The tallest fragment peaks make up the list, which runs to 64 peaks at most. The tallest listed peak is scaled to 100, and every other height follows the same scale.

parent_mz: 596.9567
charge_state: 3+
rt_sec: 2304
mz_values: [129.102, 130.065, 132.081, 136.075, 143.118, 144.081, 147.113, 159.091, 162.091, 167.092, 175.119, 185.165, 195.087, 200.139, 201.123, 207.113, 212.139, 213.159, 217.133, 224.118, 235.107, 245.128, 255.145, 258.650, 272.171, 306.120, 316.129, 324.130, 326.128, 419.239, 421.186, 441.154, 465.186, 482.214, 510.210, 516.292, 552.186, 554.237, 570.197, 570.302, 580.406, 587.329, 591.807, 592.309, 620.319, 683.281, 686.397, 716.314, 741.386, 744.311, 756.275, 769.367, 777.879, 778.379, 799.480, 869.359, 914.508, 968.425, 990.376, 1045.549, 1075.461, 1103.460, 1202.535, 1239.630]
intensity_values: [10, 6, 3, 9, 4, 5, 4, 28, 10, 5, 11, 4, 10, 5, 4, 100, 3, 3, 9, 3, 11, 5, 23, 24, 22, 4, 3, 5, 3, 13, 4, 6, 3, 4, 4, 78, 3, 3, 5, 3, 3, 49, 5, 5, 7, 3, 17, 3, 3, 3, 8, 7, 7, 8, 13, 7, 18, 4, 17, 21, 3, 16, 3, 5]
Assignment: SFWEGHMDLVAPFPR
Assignment confidence: confident
Could also be: -
Formula: C84H117N21O21S
Calculated mass: 1787.8454 Da
Precursor error: +1.6 ppm
Explained intensity: 84%
Neutral mass: 1787.848 Da
Matched peaks: y1 +R = 175.119; y2 +P = 272.171; y3 +F = 419.239; y4 +P = 516.292; y4 2+ = 258.650; y5 +A = 587.329; y6 +V = 686.397; y7 +L = 799.480; y8 +D = 914.508; y9 +M = 1045.549; y10 2+ +H = 591.807; y11 +G = 1239.630; y11 2+ = 620.319; y13 2+ +WE = 777.879; b2 +SF = 235.107; b3 +W = 421.186; b6 +EGH = 744.311; b8 +MD = 990.376; b9 +L = 1103.460; b10 +V = 1202.535; y2-NH3 = 255.145; y5-NH3 = 570.302; y13-NH3 2+ = 769.367; a2 = 207.113; a6 = 716.314; a9 = 1075.461; int GH-CO = 167.092; int LV-CO = 185.165; int GH = 195.087; int LV = 213.159; int PF-CO = 217.133; int PF = 245.128; int EGH-H2O = 306.120; int WE = 316.129; int EGH = 324.130; int GHM = 326.128; int GHMD = 441.154; int WEGH = 510.210; W immonium = 159.091; y10 2+ iso1 = 592.309; y13 2+ iso1 = 778.379

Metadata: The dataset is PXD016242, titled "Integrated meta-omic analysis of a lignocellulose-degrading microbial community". For digestion, trypsin was used. Fragmentation by HCD; spectra measured on Q Exactive.